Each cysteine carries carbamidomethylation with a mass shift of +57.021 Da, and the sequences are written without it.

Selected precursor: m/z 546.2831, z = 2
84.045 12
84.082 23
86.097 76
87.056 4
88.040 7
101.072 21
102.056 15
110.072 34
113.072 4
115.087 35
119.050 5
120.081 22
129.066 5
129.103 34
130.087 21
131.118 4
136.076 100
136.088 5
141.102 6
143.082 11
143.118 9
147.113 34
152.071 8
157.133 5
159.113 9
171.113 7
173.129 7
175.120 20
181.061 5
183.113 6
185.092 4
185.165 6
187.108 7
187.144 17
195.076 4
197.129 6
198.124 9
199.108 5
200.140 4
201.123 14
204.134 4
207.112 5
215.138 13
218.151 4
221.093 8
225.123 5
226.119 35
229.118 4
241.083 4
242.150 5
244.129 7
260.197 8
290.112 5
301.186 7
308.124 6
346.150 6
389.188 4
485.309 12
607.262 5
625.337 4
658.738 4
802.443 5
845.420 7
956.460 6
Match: PQM[+15.9949]SFPQLK
Certainty: 98%
Molecular formula: C49H78N12O14S; Share of listed intensity explained: 39%; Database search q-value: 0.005; Protein match: Probable methylmalonate-semialdehyde/malonate-semialdehyde dehydrogenase [acylating], mitochondrial (alh-8, P52713); Position in protein: 515-523; Organism: Caenorhabditis elegans; Neutral mass: 1090.552 Da
Peak identities: 84.05 Imm-Q-NH3 | 84.08 Imm-K-NH3 | 86.10 Imm-L/I | 101.07 Imm-Q | 120.08 Imm-F | 129.10 y1-H2O+ | 130.09 y1-NH3+ | 147.11 y1+ | 198.12 a2+ | 226.12 b2+ | 260.20 y2+ | 485.31 y4+ | 607.26 b5+ | 802.44 y7-CH4SO+

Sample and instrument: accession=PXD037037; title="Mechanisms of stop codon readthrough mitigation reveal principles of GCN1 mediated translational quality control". The study's record names Caenorhabditis elegans and Homo sapiens. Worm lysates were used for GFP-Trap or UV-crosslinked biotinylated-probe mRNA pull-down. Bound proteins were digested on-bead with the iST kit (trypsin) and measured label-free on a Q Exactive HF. Proteins were subjected to digestion with trypsin. The fragmentation method was HCD, and the measurements were made on Q Exactive HF.